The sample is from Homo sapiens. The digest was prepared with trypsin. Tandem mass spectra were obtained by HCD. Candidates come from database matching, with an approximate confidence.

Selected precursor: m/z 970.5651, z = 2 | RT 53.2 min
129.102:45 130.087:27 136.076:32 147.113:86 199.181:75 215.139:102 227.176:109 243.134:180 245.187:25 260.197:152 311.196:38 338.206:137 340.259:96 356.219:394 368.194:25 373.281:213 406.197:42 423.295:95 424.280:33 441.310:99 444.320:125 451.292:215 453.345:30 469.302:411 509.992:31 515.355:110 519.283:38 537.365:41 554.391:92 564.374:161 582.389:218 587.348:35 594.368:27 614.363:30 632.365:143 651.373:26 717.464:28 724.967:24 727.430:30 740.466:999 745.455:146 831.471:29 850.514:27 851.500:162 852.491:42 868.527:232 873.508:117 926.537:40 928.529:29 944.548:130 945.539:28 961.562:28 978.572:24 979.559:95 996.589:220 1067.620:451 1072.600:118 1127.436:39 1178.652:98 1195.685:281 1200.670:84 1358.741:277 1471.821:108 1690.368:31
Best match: ELLLLYQAQQPQAALLK (99%)
Modified residues: none | Elemental formula: C90H150N22O25 | Calculated mass: 1939.1142 Da | Explained intensity: 88% | Source protein: Coiled-coil domain-containing protein 33 (CCDC33, Q8N5R6) | Taxon: Homo sapiens | Measured neutral mass: 1939.116 Da
What each peak is:
129.102 45 y1-H2O
130.087 27 y1-NH3
136.076 32 imm(Y)
147.113 86 y1
199.181 75 int(LL-CO)
215.139 102 a2
227.176 109 int(LL)
243.134 180 b2
245.187 25 ?
260.197 152 y2
311.196 38 ?
338.206 137 b3-H2O
340.259 96 int(LLL)
356.219 394 b3
368.194 25 int(PQAA)
373.281 213 y3
406.197 42 ?
423.295 95 ?
424.280 33 ?
441.310 99 a4
444.320 125 y4
451.292 215 b4-H2O
453.345 30 int(LLLL)
469.302 411 b4
509.992 31 ?
515.355 110 y5
519.283 38 ?
537.365 41 ?
554.391 92 a5
564.374 161 b5-H2O
582.389 218 b5
587.348 35 ?
594.368 27 ?
614.363 30 ?
632.365 143 ?
651.373 26 ?
717.464 28 ?
724.967 24 ?
727.430 30 ?
740.466 999 y7
745.455 146 b6
831.471 29 ?
850.514 27 ?
851.500 162 y8-NH3
852.491 42 ?
868.527 232 y8
873.508 117 b7
926.537 40 b8-H2O
928.529 29 ?
944.548 130 b8
945.539 28 ?
961.562 28 prec-H2O 2+
978.572 24 ?
979.559 95 y9-NH3
996.589 220 y9
1067.620 451 y10
1072.600 118 b9
1127.436 39 ?
1178.652 98 y11-NH3
1195.685 281 y11
1200.670 84 b10
1358.741 277 y12
1471.821 108 y13
1690.368 31 ?